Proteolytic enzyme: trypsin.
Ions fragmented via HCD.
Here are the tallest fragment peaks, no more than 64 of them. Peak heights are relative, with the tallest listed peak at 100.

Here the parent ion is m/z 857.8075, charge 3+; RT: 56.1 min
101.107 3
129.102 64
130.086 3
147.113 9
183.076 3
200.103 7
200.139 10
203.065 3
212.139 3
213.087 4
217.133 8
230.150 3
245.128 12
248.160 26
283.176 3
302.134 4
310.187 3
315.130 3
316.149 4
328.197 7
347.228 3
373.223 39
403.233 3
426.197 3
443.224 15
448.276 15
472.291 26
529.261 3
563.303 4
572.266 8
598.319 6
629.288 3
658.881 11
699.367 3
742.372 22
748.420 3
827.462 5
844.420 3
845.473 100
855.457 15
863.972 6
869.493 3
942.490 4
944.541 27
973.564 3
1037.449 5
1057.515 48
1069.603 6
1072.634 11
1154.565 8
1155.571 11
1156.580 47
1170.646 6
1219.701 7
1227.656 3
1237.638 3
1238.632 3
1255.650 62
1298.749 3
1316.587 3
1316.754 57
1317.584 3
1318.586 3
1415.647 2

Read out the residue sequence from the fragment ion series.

Charge 3+ and m/z 857.8075 put the neutral mass of the precursor at 2570.401 Da.

y ions, from the C-terminus, starting at water plus a proton (19.018):
y1 147.113: +128.095 = K
y2 248.160: +101.047 = T
y3 347.228: +99.068 = V
y4 448.276: +101.048 = T
y5 563.303: +115.027 = D
y7 748.420: +185.117 = a gap consistent with G + K
y8 845.473: +97.053 = P
y9 944.541: +99.068 = V
y10 1072.634: +128.093 = K
y11 1219.701: +147.067 = F
y12 1316.754: +97.053 = P
End of the y ladder to MH+: 1254.65 = a gap that this step does not resolve

We read the b series from the N-terminus, starting from a proton (1.007):
b2 200.139: +199.132 = a gap consistent with A + K
b3 328.197: +128.058 = Q
b4 443.224: +115.027 = D
b5 572.266: +129.042 = E
b6 629.288: +57.022 = G
b7 742.372: +113.084 = L/I
b8 855.457: +113.085 = L/I
b9 942.490: +87.033 = S
b10 1057.515: +115.025 = D
b11 1156.580: +99.065 = V
b12 1255.650: +99.070 = V

These steps get as far as [199.132 Da]QDEGLLSDVVPFKVP[185.117 Da]DTVTK, leaving the gaps open. Read L as L or I.

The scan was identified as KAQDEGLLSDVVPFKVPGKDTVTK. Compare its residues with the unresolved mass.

199.132 Da is KA, whose residues add up to 199.132.
185.117 Da is GK, whose residues add up to 185.116.
The peptide's calculated mass is 2570.396 Da.

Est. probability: 99%
Assignments:
a1	101.107
y1-H2O	129.102
y1-NH3	130.086
y1	147.113
int AQ	200.103
b2	200.139
int SD	203.065
int PF-CO	217.133
y2-H2O	230.150
int PF	245.128
y2	248.160
int PGK	283.176
int SDV	302.134
b3-H2O	310.187
int AQD	315.130
int LSD	316.149
b3	328.197
y3	347.228
int PFK	373.223
b4-NH3	426.197
b4	443.224
y4	448.276
int VPFK	472.291
b10++	529.261
y5	563.303
b5	572.266
int PGKDTV	598.319
b6	629.288
y12++	658.881
b7	742.372
y7	748.420
y8-H2O	827.462
y8	845.473
b8	855.457
b16++	863.972
b9	942.490
y9	944.541
b10	1057.515
y10	1072.634
b11	1156.580
y11	1219.701
a12	1227.656
b12-H2O	1237.638
b12-NH3	1238.632
b12	1255.650
y12-H2O	1298.749
y12	1316.754